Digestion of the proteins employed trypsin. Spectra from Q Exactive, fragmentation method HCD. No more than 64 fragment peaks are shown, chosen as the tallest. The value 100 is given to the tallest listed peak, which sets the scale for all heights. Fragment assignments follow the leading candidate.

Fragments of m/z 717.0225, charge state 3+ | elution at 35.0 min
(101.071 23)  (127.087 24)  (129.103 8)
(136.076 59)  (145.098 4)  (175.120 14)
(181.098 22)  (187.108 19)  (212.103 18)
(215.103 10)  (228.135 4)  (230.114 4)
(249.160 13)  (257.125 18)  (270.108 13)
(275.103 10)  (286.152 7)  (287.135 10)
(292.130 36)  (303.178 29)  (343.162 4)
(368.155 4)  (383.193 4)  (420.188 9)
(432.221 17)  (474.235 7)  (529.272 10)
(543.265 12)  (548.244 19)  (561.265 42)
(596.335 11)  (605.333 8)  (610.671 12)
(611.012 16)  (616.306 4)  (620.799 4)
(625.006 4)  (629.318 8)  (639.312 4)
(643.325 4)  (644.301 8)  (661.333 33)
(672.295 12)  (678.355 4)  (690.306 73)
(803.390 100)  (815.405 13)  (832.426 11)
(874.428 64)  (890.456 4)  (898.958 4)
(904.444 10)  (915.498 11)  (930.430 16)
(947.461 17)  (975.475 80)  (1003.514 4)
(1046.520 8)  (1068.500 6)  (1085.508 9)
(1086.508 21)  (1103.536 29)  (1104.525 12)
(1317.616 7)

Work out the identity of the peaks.
101.07 is immonium Q | 136.08 is immonium Y | 175.12 is y1 | 187.11 is int DV-28 | 212.10 is int QT-18 | 215.10 is int DV | 228.14 is int VQ | 230.11 is int QT | 257.13 is int QQ | 275.10 is b2-17 | 286.15 is y2-17 | 287.14 is int K[+43.0058]D | 292.13 is b2 | 303.18 is y2 | 343.16 is int DVQ | 420.19 is b3 | 432.22 is y3 | 474.24 is b7^2 | 543.27 is y9-18^2 | 548.24 is b4 | 561.27 is y4 | 629.32 is b10-18^2 | 643.33 is b5-18 | 644.30 is b5-17 | 661.33 is b5 | 672.30 is y5-18 | 690.31 is y5 | 803.39 is y6 | 815.41 is b6-17 | 832.43 is b6 | 874.43 is y7 | 930.43 is b7-17 | 947.46 is b7 | 975.48 is y8 | 1046.52 is b8 | 1086.51 is y9-17 | 1103.54 is y9 | 1317.62 is y11

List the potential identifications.
1. YQQQLK[+43.0058]DVQTALEEEQR - 0.90

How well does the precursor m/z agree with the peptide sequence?
With a calculated m/z of 717.0222, the error comes to +0.4 ppm.

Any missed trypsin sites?
None.